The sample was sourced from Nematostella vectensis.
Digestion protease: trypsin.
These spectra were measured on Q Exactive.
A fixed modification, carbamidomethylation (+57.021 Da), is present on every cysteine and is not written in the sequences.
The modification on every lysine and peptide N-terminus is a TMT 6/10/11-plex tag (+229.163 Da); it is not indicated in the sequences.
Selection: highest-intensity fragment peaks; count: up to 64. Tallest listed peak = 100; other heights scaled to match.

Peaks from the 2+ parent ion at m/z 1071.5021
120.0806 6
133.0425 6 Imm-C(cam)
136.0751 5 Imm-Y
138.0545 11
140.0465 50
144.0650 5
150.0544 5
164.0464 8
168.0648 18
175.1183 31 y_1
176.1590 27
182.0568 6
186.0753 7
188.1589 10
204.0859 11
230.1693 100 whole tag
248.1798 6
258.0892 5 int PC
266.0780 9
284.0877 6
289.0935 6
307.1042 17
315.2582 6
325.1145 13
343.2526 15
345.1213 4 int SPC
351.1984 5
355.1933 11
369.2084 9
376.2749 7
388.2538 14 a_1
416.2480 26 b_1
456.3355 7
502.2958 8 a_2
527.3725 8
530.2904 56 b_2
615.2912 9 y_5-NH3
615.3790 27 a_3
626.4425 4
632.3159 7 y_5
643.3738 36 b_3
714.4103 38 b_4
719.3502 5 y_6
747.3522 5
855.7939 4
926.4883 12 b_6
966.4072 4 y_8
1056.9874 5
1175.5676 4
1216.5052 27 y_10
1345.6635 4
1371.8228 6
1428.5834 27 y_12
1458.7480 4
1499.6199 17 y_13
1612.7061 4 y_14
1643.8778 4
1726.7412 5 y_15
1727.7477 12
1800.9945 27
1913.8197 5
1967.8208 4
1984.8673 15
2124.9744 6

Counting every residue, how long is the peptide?
Residue count: 16.

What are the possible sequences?
WNIAPDSYCSSPCSIR
Certainty: 99%

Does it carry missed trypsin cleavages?
None.